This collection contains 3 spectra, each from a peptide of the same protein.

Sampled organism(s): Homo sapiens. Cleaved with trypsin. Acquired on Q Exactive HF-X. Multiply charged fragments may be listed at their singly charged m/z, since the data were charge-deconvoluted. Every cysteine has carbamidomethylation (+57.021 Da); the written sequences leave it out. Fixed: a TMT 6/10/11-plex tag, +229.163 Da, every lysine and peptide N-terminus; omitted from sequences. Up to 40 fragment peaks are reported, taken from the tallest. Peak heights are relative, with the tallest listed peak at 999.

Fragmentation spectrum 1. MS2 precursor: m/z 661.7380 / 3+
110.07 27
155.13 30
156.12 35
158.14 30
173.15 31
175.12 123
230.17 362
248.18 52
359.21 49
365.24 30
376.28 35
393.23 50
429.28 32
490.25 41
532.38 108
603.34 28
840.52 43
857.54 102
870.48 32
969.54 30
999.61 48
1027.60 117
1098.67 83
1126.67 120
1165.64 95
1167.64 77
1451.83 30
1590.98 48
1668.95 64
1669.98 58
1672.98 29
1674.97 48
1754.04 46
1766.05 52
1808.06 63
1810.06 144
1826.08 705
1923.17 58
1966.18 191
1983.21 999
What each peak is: 175.12 y1 +R; 532.38 y2 +K; 857.54 y5 +PVE; 1590.98 y9; 393.23 b1 +Y; 1027.60 b4 +YNK; 1126.67 b5 +V; 1451.83 b8 +PVE; 840.52 y5-17; 365.24 a1; 999.61 a4; 1098.67 a5; 1983.21 precursor; 230.17 intact tag
Rank 1: YYNKVPVEKR
How sure: 0.99

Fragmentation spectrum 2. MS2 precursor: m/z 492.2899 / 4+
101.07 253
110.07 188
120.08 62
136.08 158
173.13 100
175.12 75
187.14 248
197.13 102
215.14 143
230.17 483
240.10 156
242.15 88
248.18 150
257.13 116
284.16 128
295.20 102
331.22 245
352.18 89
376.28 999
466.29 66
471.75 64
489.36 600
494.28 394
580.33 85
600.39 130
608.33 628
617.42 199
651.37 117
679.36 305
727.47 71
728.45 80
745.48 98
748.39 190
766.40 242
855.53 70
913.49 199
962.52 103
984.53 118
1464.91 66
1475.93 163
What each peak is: 376.28 y1 +K; 489.36 y2 +L; 617.42 y3 +Q; 745.48 y4 +Q; 331.22 b1 +T; 494.28 b2 +Y; 608.33 b3 +N; 679.36 b4 +A; 766.40 b5 +S; 600.39 y3-17; 727.47 y4-18; 728.45 y4-17; 748.39 b5-18; 962.52 b7-18; 466.29 a2; 580.33 a3; 651.37 a4; 187.14 internal IT-28; 197.13 internal IT-18; 215.14 internal IT; 242.15 internal LQ; 257.13 internal QQ; 101.07 Imm-Q; 136.08 Imm-Y; 230.17 intact tag
Rank 1: TYNASITLQQQLK
How sure: 0.99

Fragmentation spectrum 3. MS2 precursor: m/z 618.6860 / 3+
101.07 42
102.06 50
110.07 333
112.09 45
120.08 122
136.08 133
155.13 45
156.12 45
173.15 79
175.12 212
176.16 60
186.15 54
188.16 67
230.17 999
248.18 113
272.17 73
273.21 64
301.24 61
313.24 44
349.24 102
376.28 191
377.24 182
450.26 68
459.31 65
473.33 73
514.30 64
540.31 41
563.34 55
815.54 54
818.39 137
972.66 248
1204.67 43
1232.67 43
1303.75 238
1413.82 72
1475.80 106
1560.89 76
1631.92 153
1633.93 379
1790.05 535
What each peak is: 376.28 y1 +K; 377.24 b1 +F; 540.31 b2 +Y; 818.39 b4 +YD; 1232.67 b6 +GK; 459.31 y2-64; 972.66 y5-64; 1413.82 y8-64; 349.24 a1; 1204.67 a6; 120.08 Imm-F; 136.08 Imm-Y; 230.17 intact tag
Rank 1: FYYDGKVM[+15.9949]K
How sure: 0.99

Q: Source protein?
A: DNA topoisomerase 1 (TOP1, P11387).

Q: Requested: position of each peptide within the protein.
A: FYYDGKVMK (240-248), YYNKVPVEKR (537-546), TYNASITLQQQLK (591-603).

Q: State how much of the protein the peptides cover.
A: 32 of its 765 residues (4%).